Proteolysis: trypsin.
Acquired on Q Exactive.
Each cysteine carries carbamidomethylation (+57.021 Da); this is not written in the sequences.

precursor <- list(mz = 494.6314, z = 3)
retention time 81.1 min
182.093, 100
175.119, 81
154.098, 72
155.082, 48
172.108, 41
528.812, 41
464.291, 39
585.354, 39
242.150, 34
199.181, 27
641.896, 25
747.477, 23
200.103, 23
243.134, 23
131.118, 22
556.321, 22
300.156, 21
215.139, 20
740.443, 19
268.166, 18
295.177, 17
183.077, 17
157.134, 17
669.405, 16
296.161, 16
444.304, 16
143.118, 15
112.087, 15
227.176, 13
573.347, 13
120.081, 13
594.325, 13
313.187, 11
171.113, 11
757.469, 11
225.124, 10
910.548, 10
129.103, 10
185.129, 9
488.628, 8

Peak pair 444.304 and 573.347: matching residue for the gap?
The peaks are 129.043 apart, matching glutamate (E) with residue mass 129.043.

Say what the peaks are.
ion	m/z
y1 +R	175.119
y3 +LR	444.304
y4 +E	573.347
y6 +AI	757.469
y8^2 +GL	464.291
y9^2 +E	528.812
y10^2 +L	585.354
y11^2 +I	641.896
b2 +QA	200.103
b3 +I	313.187
y4-NH3	556.321
y5-NH3	669.405
y6-NH3	740.443
y8-NH3	910.548
b2-H2O	182.093
b2-NH3	183.077
b3-H2O	295.177
b3-NH3	296.161
b6-H2O	594.325
a2	172.108
p-H2O^3	488.628
GL-CO internal	143.118
AI-CO internal	157.134
GL internal	171.113
AI internal	185.129
IL-CO internal	199.181
LE-CO internal	215.139
LE-H2O internal	225.124
IL internal	227.176
GLA internal	242.150
LE internal	243.134
LEG internal	300.156
R-NH3 immonium	112.087

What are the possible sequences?
QAILEGLAIELRR
Assignment confidence: 99%
Runners-up: none found

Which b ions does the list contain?
b2 and b3.

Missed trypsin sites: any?
1, namely after R12.